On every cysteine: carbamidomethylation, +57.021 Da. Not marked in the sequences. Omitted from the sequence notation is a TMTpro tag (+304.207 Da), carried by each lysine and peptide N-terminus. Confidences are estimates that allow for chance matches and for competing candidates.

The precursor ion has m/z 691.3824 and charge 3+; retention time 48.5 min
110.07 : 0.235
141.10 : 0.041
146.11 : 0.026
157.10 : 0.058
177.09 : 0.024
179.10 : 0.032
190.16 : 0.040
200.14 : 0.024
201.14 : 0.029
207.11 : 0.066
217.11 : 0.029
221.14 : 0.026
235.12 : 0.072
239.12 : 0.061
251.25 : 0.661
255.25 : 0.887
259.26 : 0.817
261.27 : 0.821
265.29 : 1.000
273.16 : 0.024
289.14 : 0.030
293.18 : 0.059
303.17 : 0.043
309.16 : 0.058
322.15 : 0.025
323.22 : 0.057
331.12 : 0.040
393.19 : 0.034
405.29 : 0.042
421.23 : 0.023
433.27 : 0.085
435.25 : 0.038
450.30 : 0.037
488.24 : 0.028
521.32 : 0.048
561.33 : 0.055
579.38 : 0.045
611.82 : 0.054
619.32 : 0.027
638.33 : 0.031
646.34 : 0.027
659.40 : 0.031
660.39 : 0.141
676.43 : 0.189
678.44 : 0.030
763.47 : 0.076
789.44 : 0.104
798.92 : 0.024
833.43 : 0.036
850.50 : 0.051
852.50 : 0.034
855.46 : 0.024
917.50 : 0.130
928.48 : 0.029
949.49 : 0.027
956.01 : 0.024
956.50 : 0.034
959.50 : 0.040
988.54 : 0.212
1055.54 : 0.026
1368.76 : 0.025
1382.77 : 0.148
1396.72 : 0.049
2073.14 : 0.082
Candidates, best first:
- QQVEQAPHSSPGAK - confident
Modified residues: only the fixed ones
Molecular formula: C77[13C]14H148N22[15N]4O28
Precursor error: -2.6 ppm
Matched intensity: 21%
Protein: Guanosine-3',5'-bis(diphosphate) 3'-pyrophosphohydrolase MESH1 (Hddc3, G3IG19)
Precursor neutral mass: 2071.125 Da
Stretches of unproven order: P7-H8, G12-K14
Peak assignments: {"110.07": "imm. H", "988.54": "b6", "676.43": "y4", "660.39": "b3", "917.50": "b5", "789.44": "b4", "433.27": "b1", "763.47": "y5", "561.33": "b2", "611.82": "b8^2", "850.50": "y6", "1396.72": "b10", "579.38": "y3", "405.29": "a1", "393.19": "internal APHS", "659.40": "y4-17", "646.34": "b9-18^2"}

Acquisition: The sample material stems from Cricetulus griseus. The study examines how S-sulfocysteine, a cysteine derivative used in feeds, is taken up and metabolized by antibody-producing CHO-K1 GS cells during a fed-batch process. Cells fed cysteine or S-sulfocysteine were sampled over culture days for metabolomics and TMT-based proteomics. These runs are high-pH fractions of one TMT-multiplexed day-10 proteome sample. The sample: run type: fraction series; strain: CHO-K1 GS; material: cells; extract: tryptic peptides, high pH reversed-phase fraction; fraction: fraction 3. Enzyme used for proteolysis: trypsin. What were the spectra measured on? timsTOF Pro.